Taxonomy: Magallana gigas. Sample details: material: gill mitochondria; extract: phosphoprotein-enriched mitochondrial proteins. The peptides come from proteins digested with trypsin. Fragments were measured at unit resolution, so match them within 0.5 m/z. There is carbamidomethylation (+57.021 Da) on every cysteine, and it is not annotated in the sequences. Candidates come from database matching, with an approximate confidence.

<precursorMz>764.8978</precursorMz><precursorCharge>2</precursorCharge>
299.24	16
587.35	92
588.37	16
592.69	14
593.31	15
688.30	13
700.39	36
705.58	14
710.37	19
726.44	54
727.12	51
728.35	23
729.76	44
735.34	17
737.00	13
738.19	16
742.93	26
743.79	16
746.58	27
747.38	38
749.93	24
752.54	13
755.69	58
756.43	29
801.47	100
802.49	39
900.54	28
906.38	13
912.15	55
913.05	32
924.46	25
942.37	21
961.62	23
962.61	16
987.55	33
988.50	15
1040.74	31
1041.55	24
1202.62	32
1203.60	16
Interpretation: YYSQSVTLPLTEK
ID confidence: 99%
Chemical formula: C70H109N15O23
Mass error: -0.7 ppm
Residues the ladder does not order: S3-Q4, P9-K13
Fragment ions: 299.24 = a2+, 587.35 = y5+, 588.37 = y5+ M+1, 700.39 = y6+, 710.37 = b6-H2O+, 728.35 = b6+, 755.69 = parent-H2O++, 801.47 = y7+, 802.49 = y7+ M+1, 900.54 = y8+, 924.46 = b8-H2O+, 942.37 = b8+, 987.55 = y9+, 988.50 = y9+ M+1, 1202.62 = y11+, 1203.60 = y11+ M+1